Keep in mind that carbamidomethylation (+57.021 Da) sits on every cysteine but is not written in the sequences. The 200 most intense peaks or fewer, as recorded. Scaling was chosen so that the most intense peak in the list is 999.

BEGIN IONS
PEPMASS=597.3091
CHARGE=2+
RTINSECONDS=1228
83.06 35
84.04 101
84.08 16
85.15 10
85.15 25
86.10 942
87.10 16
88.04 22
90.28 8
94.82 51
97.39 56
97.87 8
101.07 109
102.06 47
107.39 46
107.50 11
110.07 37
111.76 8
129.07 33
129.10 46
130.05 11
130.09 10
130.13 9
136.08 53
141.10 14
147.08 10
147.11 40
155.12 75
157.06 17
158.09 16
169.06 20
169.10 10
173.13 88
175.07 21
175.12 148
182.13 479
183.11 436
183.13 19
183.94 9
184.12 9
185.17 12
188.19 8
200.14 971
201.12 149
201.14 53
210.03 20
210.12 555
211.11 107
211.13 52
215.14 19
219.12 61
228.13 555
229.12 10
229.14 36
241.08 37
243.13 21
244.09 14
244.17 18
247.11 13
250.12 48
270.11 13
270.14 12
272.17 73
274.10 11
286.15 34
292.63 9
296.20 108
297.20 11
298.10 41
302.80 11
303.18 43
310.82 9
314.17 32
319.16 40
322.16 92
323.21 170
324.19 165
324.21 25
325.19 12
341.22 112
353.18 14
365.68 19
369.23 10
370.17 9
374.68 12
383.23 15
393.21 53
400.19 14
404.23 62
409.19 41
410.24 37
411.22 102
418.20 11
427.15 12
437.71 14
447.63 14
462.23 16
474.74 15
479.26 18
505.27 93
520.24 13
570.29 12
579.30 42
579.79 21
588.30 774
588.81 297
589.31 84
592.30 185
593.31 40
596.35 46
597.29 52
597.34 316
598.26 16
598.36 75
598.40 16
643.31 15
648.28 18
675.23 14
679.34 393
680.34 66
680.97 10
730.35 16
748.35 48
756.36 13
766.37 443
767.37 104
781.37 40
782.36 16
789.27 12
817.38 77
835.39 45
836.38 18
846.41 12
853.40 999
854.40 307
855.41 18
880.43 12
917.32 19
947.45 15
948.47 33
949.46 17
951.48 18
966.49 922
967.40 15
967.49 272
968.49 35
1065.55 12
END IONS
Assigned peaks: y1 (175.12), y2 (303.18), y3 (404.23), y4 (505.27), y5 (592.30), y6 (679.34), y7 (766.37), y8 (853.40), y9 (966.49), y10 (1065.55), b2 (228.13), b3 (341.22), y1-NH3 (158.09), y2-NH3 (286.15), y7-H2O (748.35), y7-H2O^2 (374.68), y8-H2O (835.39), y8-H2O^2 (418.20), y9-H2O (948.47), y9-H2O^2 (474.74), b2-H2O (210.12), b2-NH3 (211.11), b3-H2O (323.21), b3-NH3 (324.19), b4-H2O (410.24), b4-NH3 (411.22), a1 (101.07), a2 (200.14), prec-H2O^2 (588.30), SS-CO internal (147.08), SS-H2O internal (157.06), IS-CO internal (173.13), SS internal (175.07), IS-H2O internal (183.11), IS internal (201.12), immonium Q-NH3 (84.04), immonium L/I (86.10), immonium L/I iso1 (87.10), IS-H2O internal iso1 (184.12), a2 iso1 (201.14), b2-H2O iso1 (211.13), b2 iso1 (229.14), b3-H2O iso1 (324.21), b3-NH3 iso1 (325.19), prec-H2O^2 iso1 (588.81), prec-H2O^2 iso2 (589.31), y5 iso1 (593.31), y6 iso1 (680.34), y7 iso1 (767.37), y8 iso1 (854.40), y8 iso2 (855.41), y9 iso1 (967.49), y9 iso2 (968.49)
Best match: QVISSSSTTQR 99%
Molecular formula: C47H84N16O20
Theoretical neutral mass: 1192.6048 Da
Mass error: -0.9 ppm
Share of listed intensity explained: 77%
Backbone bonds with an ion: 10 of 10
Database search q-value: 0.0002
Taxon: Porites lobata
Precursor neutral mass: 1192.604 Da

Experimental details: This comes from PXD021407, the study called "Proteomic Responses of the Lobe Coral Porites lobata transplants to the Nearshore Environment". The analysed material came from Porites lobata. Conditions of this sample: material: coral fragment; extract: host S9 post-mitochondrial protein fraction, tryptic digest. The digesting enzyme was trypsin. How were the spectra acquired? On Q Exactive, using HCD.